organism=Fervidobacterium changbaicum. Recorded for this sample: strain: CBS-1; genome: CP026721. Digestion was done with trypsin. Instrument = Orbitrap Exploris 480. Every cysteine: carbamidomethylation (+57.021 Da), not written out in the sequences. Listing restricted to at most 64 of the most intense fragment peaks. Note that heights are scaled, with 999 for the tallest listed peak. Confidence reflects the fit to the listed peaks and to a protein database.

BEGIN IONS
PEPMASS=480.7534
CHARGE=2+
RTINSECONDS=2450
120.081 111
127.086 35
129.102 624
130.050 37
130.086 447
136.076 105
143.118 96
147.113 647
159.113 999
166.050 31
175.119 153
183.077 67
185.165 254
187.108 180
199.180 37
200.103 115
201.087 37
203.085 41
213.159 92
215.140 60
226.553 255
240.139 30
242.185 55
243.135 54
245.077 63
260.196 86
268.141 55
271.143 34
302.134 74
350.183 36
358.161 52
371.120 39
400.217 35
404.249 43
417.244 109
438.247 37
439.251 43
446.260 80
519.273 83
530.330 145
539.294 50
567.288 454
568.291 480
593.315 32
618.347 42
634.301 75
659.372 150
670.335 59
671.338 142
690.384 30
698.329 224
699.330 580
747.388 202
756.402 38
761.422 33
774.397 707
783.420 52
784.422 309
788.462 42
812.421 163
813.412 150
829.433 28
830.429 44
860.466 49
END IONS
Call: SVDEIIER
Est. probability: 98%
Mods: none
Elemental formula: C40H69N11O16
Calculated monoisotopic mass: 959.4924 Da
Matched intensity: 27%
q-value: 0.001
Taxon: Fervidobacterium changbaicum
Neutral mass: 959.492 Da
Order taken from the database: S1-V2, I6-E7
Matched peaks: 159.113 = a2 | 175.119 = y1 | 187.108 = b2 | 302.134 = b3 | 358.161 = internal-DEI | 400.217 = y3-NH3 | 417.244 = y3 | 530.330 = y4 | 659.372 = y5 | 774.397 = y6